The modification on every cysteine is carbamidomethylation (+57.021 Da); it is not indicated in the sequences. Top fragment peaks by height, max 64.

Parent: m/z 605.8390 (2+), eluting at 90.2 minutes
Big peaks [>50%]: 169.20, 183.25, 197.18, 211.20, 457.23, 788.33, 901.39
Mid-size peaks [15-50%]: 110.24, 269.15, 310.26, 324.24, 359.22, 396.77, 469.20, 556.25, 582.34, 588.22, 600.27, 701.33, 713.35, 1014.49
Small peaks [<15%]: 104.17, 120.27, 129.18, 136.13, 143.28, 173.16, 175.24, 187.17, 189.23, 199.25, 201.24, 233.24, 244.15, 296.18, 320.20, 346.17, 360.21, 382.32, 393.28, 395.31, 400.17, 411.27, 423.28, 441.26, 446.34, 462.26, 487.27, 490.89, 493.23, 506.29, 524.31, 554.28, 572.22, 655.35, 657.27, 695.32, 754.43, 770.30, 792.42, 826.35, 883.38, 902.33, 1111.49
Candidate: VPIISLMHMGL [0.99]
Modifications: none
Mass error: +1.7 ppm
Intensity explained: 48%
Bond coverage: 9 of 10
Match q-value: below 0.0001
Organism: Salmonella phage
What each peak is: [(189.23, "y2+"), (320.20, "y3+"), (457.23, "y4+"), (588.22, "y5+"), (701.33, "y6+"), (788.33, "y7+"), (901.39, "y8+"), (1014.49, "y9+"), (1111.49, "y10+"), (556.25, "y10++"), (197.18, "b2+"), (310.26, "b3+"), (423.28, "b4+"), (754.43, "b7+"), (446.34, "b8++"), (770.30, "y7-H2O+"), (883.38, "y8-H2O+"), (493.23, "b5-NH3+"), (169.20, "a2+"), (395.31, "a4+"), (104.17, "M immonium"), (110.24, "H immonium"), (902.33, "y8+ M+1")]

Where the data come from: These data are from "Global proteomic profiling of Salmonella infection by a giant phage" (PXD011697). The sample under study is from Salmonella phage SPN3US. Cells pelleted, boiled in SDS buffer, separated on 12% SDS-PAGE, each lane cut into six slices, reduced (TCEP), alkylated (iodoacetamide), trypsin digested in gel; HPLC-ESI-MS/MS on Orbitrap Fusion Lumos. Experimental condition: material: cells; medium: M9CA medium with glucose. The protease used was trypsin. The spectra were recorded on Orbitrap Fusion Lumos. Fragment masses are of low resolution, good to about 0.5 m/z.